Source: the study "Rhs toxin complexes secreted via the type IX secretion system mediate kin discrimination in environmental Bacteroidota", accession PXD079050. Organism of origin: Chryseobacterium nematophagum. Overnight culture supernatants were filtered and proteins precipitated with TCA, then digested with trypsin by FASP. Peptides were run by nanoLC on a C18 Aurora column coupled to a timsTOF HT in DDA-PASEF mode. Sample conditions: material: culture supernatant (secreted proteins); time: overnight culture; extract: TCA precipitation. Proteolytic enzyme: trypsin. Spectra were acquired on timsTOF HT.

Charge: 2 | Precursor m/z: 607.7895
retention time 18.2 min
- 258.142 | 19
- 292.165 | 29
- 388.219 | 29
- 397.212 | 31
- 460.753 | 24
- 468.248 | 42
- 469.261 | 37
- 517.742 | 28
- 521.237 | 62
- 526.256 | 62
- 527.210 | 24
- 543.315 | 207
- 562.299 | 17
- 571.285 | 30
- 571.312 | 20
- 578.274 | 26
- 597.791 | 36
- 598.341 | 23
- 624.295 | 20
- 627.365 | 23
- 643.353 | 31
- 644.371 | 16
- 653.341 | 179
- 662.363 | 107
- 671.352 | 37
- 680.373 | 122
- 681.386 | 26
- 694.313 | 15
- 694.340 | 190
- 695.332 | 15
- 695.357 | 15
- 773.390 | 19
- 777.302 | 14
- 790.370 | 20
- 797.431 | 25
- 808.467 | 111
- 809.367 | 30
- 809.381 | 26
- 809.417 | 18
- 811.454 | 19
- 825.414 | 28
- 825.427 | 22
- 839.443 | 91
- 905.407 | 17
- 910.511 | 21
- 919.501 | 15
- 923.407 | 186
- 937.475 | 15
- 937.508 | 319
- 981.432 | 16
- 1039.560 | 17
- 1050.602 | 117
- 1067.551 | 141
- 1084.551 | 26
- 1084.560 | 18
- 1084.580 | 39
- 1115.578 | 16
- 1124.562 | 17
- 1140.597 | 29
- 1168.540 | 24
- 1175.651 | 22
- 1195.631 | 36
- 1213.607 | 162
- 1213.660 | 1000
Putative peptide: YKNDPEAYSK, probability 99%
Mods: none | Monoisotopic mass: 1213.5615 Da | Precursor error: +2.4 ppm | Share of listed intensity explained: 16% | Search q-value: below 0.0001 | Observed mass: 1213.564 Da | Residues the ladder does not order: P5-E6, S9-K10
Ions assigned:
  397.212 y3
  468.248 y4
  694.340 y6
  809.367 y7
  923.407 y8
  526.256 y9 2+
  292.165 b2
  521.237 b4
  981.432 b8
  905.407 y8-H2O
  517.742 y9-NH3 2+
Further peaks fit a co-eluting peptide: YLEKHPAVEK, charge 2, m/z 607.33; its peaks: y5 543.315, b5 671.352, y6 680.373, y7 808.467, b7 839.443, y8 937.508, b9 1067.551